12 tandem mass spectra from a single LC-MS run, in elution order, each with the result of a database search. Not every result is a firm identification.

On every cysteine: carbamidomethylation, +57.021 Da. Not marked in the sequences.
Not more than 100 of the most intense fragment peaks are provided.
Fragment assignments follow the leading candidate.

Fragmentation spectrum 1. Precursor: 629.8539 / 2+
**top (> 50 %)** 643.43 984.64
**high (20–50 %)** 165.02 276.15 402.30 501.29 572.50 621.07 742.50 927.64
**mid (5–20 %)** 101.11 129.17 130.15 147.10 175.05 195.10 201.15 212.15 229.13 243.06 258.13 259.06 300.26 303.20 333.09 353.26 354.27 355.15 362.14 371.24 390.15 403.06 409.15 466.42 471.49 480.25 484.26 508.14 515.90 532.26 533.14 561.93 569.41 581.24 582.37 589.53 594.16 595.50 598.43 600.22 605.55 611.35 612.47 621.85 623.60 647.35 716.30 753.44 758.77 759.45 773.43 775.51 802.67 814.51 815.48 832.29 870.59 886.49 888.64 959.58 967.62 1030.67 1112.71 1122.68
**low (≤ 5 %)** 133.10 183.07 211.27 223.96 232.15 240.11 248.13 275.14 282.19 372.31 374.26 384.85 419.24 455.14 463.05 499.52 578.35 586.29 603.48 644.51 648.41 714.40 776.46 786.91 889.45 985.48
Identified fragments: y1 (147.10) | y2 (275.14) | y5 (532.26) | y6 (647.35) | y7 (775.51) | y8 (888.64) | y9 (959.58) | y10 (1030.67) | y10²⁺ (515.90) | b2 (229.13) | b3 (300.26) | b4 (371.24) | b5 (484.26) | b6 (612.47) | b10 (984.64) | y1-H2O (129.17) | y8-H2O (870.59) | b2-NH3 (212.15) | b3-H2O (282.19) | b4-H2O (353.26) | b5-H2O (466.42) | b10-NH3 (967.62) | a2 (201.15) | b11 or y11-NH3 (1112.71) | precursor-H2O²⁺ (621.07) | y6 M+1 (648.41) | y7 M+1 (776.46) | y8 M+1 (889.45) | b10 M+1 (985.48)
Call: EVAALKN[Deamidated]GLSQK - high; alternatively EVAALKNGLSQ[Deamidated]K - very low
Mods: deamidation on N7
Theoretical neutral mass: 1257.6929 Da
Precursor mass error: +0.3 ppm
Cleavages seen: 8 of 11

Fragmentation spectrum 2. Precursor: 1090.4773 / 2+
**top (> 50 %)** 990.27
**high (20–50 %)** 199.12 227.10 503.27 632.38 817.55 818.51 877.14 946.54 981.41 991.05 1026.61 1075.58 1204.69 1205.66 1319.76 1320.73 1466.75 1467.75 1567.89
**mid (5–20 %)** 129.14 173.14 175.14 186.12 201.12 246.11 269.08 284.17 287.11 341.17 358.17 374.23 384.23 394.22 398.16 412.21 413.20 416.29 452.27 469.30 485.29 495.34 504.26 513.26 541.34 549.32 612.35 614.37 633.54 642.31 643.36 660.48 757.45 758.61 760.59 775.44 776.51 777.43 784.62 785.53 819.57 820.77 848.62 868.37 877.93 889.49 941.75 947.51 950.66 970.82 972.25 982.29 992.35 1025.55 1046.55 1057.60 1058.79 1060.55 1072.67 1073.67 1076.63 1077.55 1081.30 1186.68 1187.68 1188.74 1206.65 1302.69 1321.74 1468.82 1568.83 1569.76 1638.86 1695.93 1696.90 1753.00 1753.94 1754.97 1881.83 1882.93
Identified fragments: y1 (175.14) | y2 (246.11) | y3 (374.23) | y4 (503.27) | y5 (632.38) | y6 (760.59) | y7 (817.55) | y8 (946.54) | y9 (1075.58) | y10 (1204.69) | y11 (1319.76) | y11²⁺ (660.48) | y12 (1466.75) | y13 (1567.89) | y13²⁺ (784.62) | y14 (1638.86) | y15 (1695.93) | y15²⁺ (848.62) | y16 (1753.00) | y16²⁺ (877.14) | y17 (1881.83) | y17²⁺ (941.75) | y18²⁺ (990.27) | b2 (201.12) | b6 (541.34) | b7 (612.35) | y4-H2O (485.29) | y5-H2O (614.37) | y9-H2O (1057.60) | y10-H2O (1186.68) | y10-NH3 (1187.68) | y11-NH3 (1302.69) | y13-H2O²⁺ (775.44) | a2 (173.14) | a6 (513.26) | precursor-H2O²⁺ (1081.30) | y4 M+1 (504.26) | y7 M+1 (818.51) | y8 M+1 (947.51) | y10-NH3 M+1 (1188.74) | y10 M+1 (1205.66) | y11 M+1 (1320.73) | y12 M+1 (1467.75) | y13 M+1 (1568.83) | y15 M+1 (1696.90) | y16 M+1 (1753.94) | y17 M+1 (1882.93)
Call: AEPEGGATFDEEEGKEEQAR at M+1 - very high
Mods: none
Theoretical neutral mass: 2177.9349 Da
Cleavages seen: 18 of 19

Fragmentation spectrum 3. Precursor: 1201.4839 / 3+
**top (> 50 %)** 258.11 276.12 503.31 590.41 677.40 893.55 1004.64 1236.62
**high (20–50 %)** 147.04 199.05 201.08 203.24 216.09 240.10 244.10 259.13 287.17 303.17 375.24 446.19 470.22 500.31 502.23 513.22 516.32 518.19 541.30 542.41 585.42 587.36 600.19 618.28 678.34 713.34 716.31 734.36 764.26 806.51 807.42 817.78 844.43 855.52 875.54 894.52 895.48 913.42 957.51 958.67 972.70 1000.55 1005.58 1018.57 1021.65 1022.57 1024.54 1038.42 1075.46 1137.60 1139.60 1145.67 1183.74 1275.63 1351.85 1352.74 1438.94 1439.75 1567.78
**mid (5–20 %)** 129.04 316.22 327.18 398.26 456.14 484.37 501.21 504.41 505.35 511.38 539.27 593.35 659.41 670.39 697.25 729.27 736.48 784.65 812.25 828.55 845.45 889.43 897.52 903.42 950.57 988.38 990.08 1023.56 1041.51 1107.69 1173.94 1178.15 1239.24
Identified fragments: y1 (147.04) | y2 (276.12) | y3 (375.24) | y4 (446.19) | y5 (503.31) | y6 (590.41) | y7 (677.40) | y8 (806.51) | y9 (893.55) | y10 (1021.65) | y10²⁺ (511.38) | y12 (1236.62) | y15 (1567.78) | b2 (201.08) | b3 (316.22) | b5 (518.19) | b7 (734.36) | b14 (1275.63) | b24²⁺ (1183.74) | y7-H2O (659.41) | b5-H2O (500.31) | b7-H2O (716.31) | y5 M+1 (504.41) | y7 M+1 (678.34) | y9 M+1 (894.52) | y10 M+1 (1022.57)
Call: AEDSDSEGGTSPAATEDQN[Deamidated]GNESDSQQSESSGAVEK at M+1 - moderate; alternatively AEDSDSEGGTSPAATEDQNGN[Deamidated]ESDSQQSESSGAVEK at M+1 - very low

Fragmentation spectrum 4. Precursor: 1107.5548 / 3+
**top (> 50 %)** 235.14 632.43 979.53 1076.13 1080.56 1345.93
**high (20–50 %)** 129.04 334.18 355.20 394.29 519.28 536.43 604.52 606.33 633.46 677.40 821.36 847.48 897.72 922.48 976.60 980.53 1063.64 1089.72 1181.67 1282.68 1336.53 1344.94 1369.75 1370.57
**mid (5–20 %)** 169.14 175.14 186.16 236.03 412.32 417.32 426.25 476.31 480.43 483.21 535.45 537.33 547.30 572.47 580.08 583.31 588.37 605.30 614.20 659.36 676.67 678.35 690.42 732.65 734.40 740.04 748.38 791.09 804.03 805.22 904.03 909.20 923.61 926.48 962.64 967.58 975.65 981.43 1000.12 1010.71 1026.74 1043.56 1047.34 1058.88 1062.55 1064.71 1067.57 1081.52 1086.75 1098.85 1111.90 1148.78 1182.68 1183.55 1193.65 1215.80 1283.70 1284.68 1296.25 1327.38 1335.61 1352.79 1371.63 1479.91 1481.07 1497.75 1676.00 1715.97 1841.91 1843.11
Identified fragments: y1 (175.14) | y5 (519.28) | y6 (606.33) | y7 (734.40) | y8 (821.36) | y9 (922.48) | y10 (979.53) | y11 (1080.56) | y12 (1181.67) | y13 (1282.68) | y14 (1369.75) | y15 (1497.75) | y19 (1841.91) | y27²⁺ (1296.25) | y28²⁺ (1344.94) | b6 (632.43) | b9 (897.72) | b12 (1193.65) | b14²⁺ (690.42) | b15²⁺ (740.04) | b17²⁺ (804.03) | b18²⁺ (847.48) | y6-H2O (588.37) | y11-H2O (1062.55) | b18-H2O (1676.00) | b21-H2O²⁺ (1010.71) | b23-H2O²⁺ (1111.90) | a6 (604.52) | b6 M+1 (633.46) | y10 M+1 (980.53) | y11 M+1 (1081.52) | y12 M+1 (1182.68) | y13 M+1 (1283.70) | y14 M+1 (1370.57) | y19 M+1 (1843.11)
Call: LGKPHVPPAKPADAVGASEQSTTTGTSQSSEAGR at M+1 - very high
Mods: none
Theoretical neutral mass: 3318.6440 Da
Cleavages seen: 20 of 33

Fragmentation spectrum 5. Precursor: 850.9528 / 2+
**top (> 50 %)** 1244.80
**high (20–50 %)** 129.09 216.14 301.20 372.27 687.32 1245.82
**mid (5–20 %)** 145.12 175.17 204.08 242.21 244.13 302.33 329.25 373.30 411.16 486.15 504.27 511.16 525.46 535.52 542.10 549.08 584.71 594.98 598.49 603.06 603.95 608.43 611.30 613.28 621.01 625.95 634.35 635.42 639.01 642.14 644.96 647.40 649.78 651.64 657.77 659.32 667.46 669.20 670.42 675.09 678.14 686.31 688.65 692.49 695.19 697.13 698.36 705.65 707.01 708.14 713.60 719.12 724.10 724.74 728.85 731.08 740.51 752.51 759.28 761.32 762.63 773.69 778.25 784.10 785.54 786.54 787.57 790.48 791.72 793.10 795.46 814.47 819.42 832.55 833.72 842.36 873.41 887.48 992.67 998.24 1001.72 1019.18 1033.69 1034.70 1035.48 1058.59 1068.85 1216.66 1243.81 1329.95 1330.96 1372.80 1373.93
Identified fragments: y2 (204.08) | y4 (372.27) | y5 (486.15) | y10 (1034.70) | y12 (1244.80) | y13 (1372.80) | y13²⁺ (687.32) | b2 (145.12) | b3 (216.14) | b4 (329.25) | b7 (667.46) | b13 (1329.95) | y1-H2O (129.09) | y8-NH3 (873.41) | a4 (301.20) | y4 M+1 (373.30) | y12 M+1 (1245.82) | b13 M+1 (1330.96)
Call: SGAIKPIGSQQ[Deamidated]FNPAGK - very low; alternatively SGAIKPIGSQ[Deamidated]QFNPAGK - very low; alternatively SGAIKPIGSQQFN[Deamidated]PAGK - very low

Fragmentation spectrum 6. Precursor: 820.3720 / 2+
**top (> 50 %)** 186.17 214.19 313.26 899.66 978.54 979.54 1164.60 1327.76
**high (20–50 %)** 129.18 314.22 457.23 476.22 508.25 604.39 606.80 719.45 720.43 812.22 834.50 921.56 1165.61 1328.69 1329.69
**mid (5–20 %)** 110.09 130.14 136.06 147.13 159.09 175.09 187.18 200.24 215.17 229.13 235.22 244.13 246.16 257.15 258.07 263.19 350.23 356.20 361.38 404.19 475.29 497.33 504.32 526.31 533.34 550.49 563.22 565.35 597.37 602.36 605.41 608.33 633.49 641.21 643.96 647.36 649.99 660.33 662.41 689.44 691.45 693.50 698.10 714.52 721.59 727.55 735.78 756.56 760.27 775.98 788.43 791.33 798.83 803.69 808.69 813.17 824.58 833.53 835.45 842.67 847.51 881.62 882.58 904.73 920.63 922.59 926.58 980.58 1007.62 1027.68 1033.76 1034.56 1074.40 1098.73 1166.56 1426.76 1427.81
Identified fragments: y1 (175.09) | y3 (404.19) | y4 (475.29) | y5 (604.39) | y7 (834.50) | y9 (978.54) | y10 (1164.60) | y11 (1327.76) | y12 (1426.76) | b2 (214.19) | b3 (313.26) | b4 (476.22) | b5 (662.41) | b7-H2O (788.43) | a2 (186.17) | a6 (691.45) | y6 or b6 (719.45) | y8 or b8 (921.56) | immonium Y (136.06) | immonium W (159.09) | y5 M+1 (605.41) | y7 M+1 (835.45) | y9 M+1 (979.54) | y11 M+1 (1328.69) | y12 M+1 (1427.81)
Call: NVVYWGSN[Deamidated]DEATQR - very high
Mods: deamidation on N8
Theoretical neutral mass: 1638.7274 Da
Precursor mass error: +1.2 ppm
Cleavages seen: 9 of 13

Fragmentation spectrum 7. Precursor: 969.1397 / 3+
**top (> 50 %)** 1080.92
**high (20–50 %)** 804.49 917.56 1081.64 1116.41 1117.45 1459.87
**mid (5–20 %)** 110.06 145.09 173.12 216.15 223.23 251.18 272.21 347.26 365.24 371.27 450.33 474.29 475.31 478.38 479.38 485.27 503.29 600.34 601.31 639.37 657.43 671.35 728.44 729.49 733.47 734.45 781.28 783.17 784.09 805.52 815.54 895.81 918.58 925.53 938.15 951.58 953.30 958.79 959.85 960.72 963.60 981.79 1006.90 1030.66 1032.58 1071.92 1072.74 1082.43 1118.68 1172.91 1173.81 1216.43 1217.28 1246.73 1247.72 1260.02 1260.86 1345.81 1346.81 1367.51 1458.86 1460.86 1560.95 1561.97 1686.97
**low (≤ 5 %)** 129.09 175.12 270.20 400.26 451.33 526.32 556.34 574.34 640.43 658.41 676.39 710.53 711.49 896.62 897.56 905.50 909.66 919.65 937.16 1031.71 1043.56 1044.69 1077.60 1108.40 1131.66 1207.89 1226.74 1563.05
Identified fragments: y1 (175.12) | y2 (272.21) | y4 (474.29) | y6 (676.39) | y7 (733.47) | y8 (804.49) | y9 (917.56) | y10 (1030.66) | y12 (1246.73) | y15 (1560.95) | y17²⁺ (895.81) | y18²⁺ (953.30) | y19²⁺ (981.79) | y21²⁺ (1080.92) | y22²⁺ (1116.41) | y23²⁺ (1172.91) | y24²⁺ (1216.43) | y25²⁺ (1260.02) | b2 (173.12) | b4-NH3 (371.27) | b7-H2O (657.43) | a2 (145.09) | a9 (815.54) | y15²⁺ or b16²⁺ (781.28) | y7 M+1 (734.45) | y8 M+1 (805.52) | y9 M+1 (918.58) | y10 M+1 (1031.71) | y12 M+1 (1247.72) | y15 M+1 (1561.97)
Call: TASQSSLAPTGDNN[Deamidated]SKVESIIAGSDTTPR - low; alternatively TASQSSLAPTGDN[Deamidated]NSKVESIIAGSDTTPR - very low

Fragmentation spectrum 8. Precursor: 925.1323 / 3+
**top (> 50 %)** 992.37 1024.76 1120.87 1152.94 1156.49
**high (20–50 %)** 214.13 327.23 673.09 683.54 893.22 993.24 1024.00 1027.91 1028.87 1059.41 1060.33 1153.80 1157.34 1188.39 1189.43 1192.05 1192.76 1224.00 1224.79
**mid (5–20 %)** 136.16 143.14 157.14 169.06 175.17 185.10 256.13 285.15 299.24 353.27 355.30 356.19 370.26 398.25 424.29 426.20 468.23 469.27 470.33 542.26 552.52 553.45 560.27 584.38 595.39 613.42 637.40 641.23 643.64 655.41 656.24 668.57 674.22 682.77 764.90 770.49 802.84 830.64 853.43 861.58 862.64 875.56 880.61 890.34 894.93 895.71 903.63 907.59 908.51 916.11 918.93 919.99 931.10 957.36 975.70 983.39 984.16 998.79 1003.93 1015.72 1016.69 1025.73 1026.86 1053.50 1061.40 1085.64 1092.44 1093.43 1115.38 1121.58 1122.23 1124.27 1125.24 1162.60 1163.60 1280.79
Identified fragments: y1 (175.17) | y12²⁺ (673.09) | y15²⁺ (862.64) | y17²⁺ (975.70) | y18²⁺ (1024.00) | y20²⁺ (1124.27) | y21²⁺ (1152.94) | y22²⁺ (1188.39) | y23²⁺ (1224.00) | b2 (143.14) | b3 (214.13) | b4 (327.23) | b5 (398.25) | b6 (469.27) | b8 (655.41) | b18²⁺ (894.93) | y1-H2O (157.14) | b8-H2O (637.40) | immonium Y (136.16)
Call: AAALAAGEAPPETYDFRGPLGPM[Oxidation]GQIR at M+1 - very high
Mods: oxidation on M23
Theoretical neutral mass: 2771.3701 Da
Cleavages seen: 13 of 26

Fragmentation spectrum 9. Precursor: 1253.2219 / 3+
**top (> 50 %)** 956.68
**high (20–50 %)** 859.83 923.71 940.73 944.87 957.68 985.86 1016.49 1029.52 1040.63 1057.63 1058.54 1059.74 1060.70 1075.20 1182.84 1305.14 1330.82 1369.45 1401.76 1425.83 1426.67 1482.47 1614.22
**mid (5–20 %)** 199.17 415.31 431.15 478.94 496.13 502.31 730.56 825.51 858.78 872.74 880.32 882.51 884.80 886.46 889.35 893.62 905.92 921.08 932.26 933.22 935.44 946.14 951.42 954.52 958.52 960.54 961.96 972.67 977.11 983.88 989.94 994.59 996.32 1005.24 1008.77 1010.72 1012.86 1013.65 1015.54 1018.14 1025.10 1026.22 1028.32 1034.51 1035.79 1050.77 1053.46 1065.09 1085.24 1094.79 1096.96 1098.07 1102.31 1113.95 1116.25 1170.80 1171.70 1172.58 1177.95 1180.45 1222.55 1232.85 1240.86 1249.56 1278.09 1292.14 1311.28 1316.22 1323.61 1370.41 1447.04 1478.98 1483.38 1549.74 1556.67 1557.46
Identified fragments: y5 (502.31) | y7 (730.56) | y9 (956.68) | y10 (1057.63) | y11 (1170.80) | y12 (1330.82) | y22²⁺ (1240.86) | y23²⁺ (1305.14) | y25²⁺ (1425.83) | y27²⁺ (1556.67) | b16²⁺ (961.96) | y10-NH3 (1040.63) | b2-H2O (199.17) | b4-H2O (415.31) | y13 or b24²⁺ (1401.76) | y9 M+1 (957.68) | y10 M+1 (1058.54) | y11 M+1 (1171.70)
Call: ESESVDFLLEEDDREEGN[Deamidated]DFACLTPEEVAAGQR - low; alternatively ESESVDFLLEEDDREEGNDFACLTPEEVAAGQR at M+1 - very low

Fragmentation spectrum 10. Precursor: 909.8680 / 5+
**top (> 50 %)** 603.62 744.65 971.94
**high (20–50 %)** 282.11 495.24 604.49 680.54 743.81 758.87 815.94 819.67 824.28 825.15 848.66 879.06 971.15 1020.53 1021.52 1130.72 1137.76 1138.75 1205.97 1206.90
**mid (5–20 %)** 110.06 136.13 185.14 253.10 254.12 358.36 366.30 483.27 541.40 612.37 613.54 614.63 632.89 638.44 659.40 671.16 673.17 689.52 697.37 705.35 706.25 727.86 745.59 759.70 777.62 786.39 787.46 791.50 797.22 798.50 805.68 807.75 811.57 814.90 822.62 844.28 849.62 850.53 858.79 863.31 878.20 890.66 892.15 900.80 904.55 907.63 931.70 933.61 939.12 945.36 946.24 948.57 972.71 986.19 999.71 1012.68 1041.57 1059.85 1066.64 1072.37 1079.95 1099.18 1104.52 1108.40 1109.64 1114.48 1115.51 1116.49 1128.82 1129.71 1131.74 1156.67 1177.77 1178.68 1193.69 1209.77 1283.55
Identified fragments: y6 (680.54) | y8 (848.66) | y11 (1205.97) | y11²⁺ (603.62) | y21²⁺ (1193.69) | b2 (253.10) | b3 (366.30) | b4 (495.24) | b6 (705.35) | b20²⁺ (1137.76) | b26³⁺ (1020.53) | immonium H (110.06) | immonium Y (136.13) | y8 M+1 (849.62)
Call: HDLEPLPPSISFRPHHNLADPVYYDM[Oxidation]PPSPPYPAPPLLLK at M+1 - moderate; alternatively HDLEPLPPSISFRPHHN[Deamidated]LADPVYYDM[Oxidation]PPSPPYPAPPLLLK - very low

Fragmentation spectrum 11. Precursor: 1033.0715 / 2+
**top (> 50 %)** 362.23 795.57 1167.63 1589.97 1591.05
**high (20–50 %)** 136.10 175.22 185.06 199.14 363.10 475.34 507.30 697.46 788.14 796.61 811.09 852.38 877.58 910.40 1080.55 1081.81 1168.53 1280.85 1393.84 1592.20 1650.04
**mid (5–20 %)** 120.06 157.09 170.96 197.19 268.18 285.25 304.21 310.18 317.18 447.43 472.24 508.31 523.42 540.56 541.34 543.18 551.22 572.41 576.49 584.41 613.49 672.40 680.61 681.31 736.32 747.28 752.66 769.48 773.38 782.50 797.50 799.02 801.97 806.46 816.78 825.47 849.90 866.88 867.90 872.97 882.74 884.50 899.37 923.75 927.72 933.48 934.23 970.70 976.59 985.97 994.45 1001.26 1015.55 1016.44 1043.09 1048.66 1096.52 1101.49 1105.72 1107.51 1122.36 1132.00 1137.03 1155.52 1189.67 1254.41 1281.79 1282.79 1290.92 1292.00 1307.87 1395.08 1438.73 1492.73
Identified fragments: y1 (175.22) | y4 (507.30) | y6 (782.50) | y7 (910.40) | y9 (1080.55) | y10 (1167.63) | y10²⁺ (584.41) | y11 (1280.85) | y12 (1393.84) | y12²⁺ (697.46) | y13 (1492.73) | y14 (1589.97) | y14²⁺ (795.57) | b2 (199.14) | b3 (362.23) | b4 (475.34) | b5 (572.41) | y1-H2O (157.09) | y2-H2O (285.25) | a4 (447.43) | immonium F (120.06) | immonium Y (136.10) | b3 M+1 (363.10) | y10 M+1 (1168.53) | y11 M+1 (1281.79) | y14 M+1 (1591.05)
Call: VVYLPVLLSGIQCDGFKR at M+1 - very high
Mods: only the fixed ones
Theoretical neutral mass: 2063.1238 Da
Cleavages seen: 12 of 17

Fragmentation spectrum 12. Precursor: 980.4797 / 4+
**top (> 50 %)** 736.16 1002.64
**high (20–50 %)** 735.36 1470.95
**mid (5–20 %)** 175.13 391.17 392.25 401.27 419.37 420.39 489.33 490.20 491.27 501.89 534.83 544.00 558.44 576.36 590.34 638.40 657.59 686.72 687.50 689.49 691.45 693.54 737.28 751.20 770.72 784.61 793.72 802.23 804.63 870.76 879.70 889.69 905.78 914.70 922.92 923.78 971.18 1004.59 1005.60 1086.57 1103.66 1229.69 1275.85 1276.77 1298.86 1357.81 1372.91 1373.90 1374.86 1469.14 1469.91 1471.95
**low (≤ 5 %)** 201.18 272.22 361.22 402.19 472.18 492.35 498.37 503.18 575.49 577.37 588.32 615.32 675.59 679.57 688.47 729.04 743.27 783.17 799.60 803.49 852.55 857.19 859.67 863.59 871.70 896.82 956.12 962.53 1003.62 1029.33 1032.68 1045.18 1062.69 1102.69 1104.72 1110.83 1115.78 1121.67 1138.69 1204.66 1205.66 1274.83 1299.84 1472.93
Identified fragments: y1 (175.13) | y3 (361.22) | y4 (489.33) | y5 (576.36) | y6 (689.49) | y9 (1004.59) | y10 (1103.66) | y11 (1204.66) | b10²⁺ (544.00) | b13²⁺ (693.54) | y5 M+1 (577.37) | y9 M+1 (1005.60) | y10 M+1 (1104.72)
Call: EEALKEPAAM[Oxidation]VEAVMATVWPQNAETTVDSLLSQGER at M+2 - moderate; alternatively EEALKEPAAMVEAVM[Oxidation]ATVWPQNAETTVDSLLSQGER at M+2 - very low

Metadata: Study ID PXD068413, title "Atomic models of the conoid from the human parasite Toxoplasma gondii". Sample source (organism): Toxoplasma gondii. The proteins had been digested by trypsin. MS instrument: Orbitrap Eclipse. The fragment scans are low resolution (about ±0.5 m/z).